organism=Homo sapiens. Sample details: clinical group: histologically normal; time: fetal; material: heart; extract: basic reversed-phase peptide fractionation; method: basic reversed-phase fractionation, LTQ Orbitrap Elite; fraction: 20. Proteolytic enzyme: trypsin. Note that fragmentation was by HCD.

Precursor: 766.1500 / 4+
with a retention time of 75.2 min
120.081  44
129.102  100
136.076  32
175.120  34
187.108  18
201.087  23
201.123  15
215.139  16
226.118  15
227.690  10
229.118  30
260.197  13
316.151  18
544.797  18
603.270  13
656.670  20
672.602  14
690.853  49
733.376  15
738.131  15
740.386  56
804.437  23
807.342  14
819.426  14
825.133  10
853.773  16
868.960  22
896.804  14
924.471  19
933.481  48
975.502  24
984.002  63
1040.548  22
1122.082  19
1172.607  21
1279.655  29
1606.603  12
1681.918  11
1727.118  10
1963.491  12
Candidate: IDFKDVTYLTEEKVYEILELC[+57.0215]RER
Confidence: confident, 99%
PTMs: carbamidomethylation on C21 | Molecular formula: C137H217N33O44S | Mass error: +7.5 ppm | Intensity explained: 66% | Bond coverage: 15 of 23 | Protein match: Ubiquitin-protein ligase E3A (UBE3A, Q05086) | Taxon: Homo sapiens | Residues the ladder does not order: I1-D2, F3-K4, D5-V6, Y15-E16, L18-E19, L20-E23
What each peak is: {"immonium F": 120.08, "immonium Y": 136.08, "y1": 175.12, "a2": 201.12, "internal LT": 215.14, "b2": 229.12, "internal DVT": 316.15, "y8++": 544.80, "y4-NH3": 603.27, "y10++": 690.85, "y5": 733.38, "y11++": 740.39, "y12++": 804.44, "b7": 819.43, "y13++": 868.96, "y14-H2O++": 924.47, "y14++": 933.48, "y7": 975.50, "y15++": 984.00, "y16++": 1040.55, "y17++": 1122.08, "y18++": 1172.61, "y20++": 1279.66}